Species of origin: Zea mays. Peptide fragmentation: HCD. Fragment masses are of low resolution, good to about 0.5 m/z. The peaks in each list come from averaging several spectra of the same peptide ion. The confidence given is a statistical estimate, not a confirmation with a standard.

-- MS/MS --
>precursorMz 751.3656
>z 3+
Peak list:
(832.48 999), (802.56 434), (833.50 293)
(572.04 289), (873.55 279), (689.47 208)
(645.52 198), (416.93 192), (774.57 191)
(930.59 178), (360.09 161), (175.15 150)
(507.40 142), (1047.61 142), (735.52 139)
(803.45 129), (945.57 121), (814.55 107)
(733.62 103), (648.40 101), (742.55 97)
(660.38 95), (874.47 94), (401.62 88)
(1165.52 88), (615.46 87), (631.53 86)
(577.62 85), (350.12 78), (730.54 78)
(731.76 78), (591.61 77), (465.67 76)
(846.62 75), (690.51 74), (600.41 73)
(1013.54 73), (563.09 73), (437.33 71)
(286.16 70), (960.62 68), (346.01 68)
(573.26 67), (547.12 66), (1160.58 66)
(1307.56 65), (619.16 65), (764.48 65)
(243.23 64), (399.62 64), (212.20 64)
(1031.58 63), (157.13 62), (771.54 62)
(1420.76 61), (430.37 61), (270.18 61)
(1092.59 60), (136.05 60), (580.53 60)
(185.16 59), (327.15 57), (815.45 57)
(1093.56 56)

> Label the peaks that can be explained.
648.40 = y6; 735.52 = y7 +S; 832.48 = y8 +P; 416.93 = y8^2+; 945.57 = y9 +L; 1092.59 = y10 +M[Oxidation]; 547.12 = y10^2+; 430.37 = b4; 689.47 = b7 +TSA; 802.56 = b8 +I; 873.55 = b9 +A; 437.33 = b9^2+; 930.59 = b10 +G; 1031.58 = b11 +T; 1160.58 = b12 +E; 1307.56 = b13 +M[Oxidation]; 1420.76 = b14 +L; 814.55 = y8-H2O; 960.62 = y19-H2O^2+; 600.41 = b6-H2O; 1013.54 = b11-H2O; 507.40 = b11-H2O^2+; 572.04 = b12-H2O^2+; 645.52 = b13-H2O^2+; 803.45 = b8 13C; 833.50 = y8 13C; 874.47 = b9 13C

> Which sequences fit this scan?
1. RTGDTSAIAGTEM[Oxidation]LPSTSNQAK (confidence 0.99)